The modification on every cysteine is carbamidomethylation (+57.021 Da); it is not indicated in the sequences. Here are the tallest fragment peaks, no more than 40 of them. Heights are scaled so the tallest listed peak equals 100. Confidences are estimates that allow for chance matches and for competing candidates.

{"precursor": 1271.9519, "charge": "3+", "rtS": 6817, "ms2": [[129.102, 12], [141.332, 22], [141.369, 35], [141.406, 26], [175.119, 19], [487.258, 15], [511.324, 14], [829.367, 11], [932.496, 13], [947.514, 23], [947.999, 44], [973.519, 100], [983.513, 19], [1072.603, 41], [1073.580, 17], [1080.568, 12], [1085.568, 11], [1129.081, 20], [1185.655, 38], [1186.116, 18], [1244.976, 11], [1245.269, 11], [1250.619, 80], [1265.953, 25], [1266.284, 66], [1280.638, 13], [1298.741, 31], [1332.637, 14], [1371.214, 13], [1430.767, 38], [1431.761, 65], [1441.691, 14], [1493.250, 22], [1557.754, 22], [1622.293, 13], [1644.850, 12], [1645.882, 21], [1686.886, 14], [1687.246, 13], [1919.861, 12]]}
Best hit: GKQQEEEN(deam)EGSNILSGFAPEFLKEAFGVN(deam)M(ox)QIVR (confidence 0.60); else GKQQEEEN(deam)EGSNILSGFAPEFLKEAFGVNM(ox)Q(deam)IVR (confidence 0.25)
Measured neutral mass: 3812.834 Da
Explained peaks for the leading candidate:
m/z 175.119: y1
m/z 487.258: internal-PEFL
m/z 829.367: b7
m/z 947.999: y16^2
m/z 983.513: y17^2
m/z 1080.568: y9
m/z 1085.568: y19^2
m/z 1129.081: y20^2
m/z 1250.619: prec-CH4SO^3
m/z 1265.953: prec-H2O^3
m/z 1266.284: prec-NH3^3
m/z 1280.638: y11
m/z 1371.214: y25^2
m/z 1493.250: y27^2
m/z 1557.754: y28^2
m/z 1622.293: y29^2
m/z 1919.861: b18

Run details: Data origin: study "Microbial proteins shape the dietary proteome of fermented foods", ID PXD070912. Sample details: material: tempeh; extract: SDS lysate, S-Trap tryptic peptides. Digestion of the proteins employed trypsin. Mass spectrometer Orbitrap Exploris 480, fragmentation HCD.